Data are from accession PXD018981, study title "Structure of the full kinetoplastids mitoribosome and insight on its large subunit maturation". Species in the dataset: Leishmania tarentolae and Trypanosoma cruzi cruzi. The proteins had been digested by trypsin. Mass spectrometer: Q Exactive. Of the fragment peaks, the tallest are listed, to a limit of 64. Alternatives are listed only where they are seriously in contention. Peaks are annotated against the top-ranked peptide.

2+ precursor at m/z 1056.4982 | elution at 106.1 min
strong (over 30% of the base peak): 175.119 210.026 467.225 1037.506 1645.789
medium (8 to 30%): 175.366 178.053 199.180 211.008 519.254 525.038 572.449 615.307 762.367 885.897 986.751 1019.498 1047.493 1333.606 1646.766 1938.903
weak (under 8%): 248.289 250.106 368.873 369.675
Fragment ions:
- 175.119: y1 +R
- 467.225: y3 +YE
- 1037.506: y8
- 885.897: y15^2
- 615.307: b6
- 762.367: b7 +F
- 1645.789: b15
- 1019.498: y8-H2O
- 1333.606: y11-NH3
- 199.180: a2
- 1047.493: p-H2O^2
Potential peptides: {"ILDESGFPTDARVEDYER": "90%"}
Modifications: none; Theoretical neutral mass: 2110.9807 Da; Explained intensity: 67%; Cleavages seen: 6 of 17; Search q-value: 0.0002; Species: Leishmania tarentolae; Precursor neutral mass: 2110.982 Da; Order not shown by the fragments: I1-D3, E4-G6, P8-D10, A11-D15, Y16-E17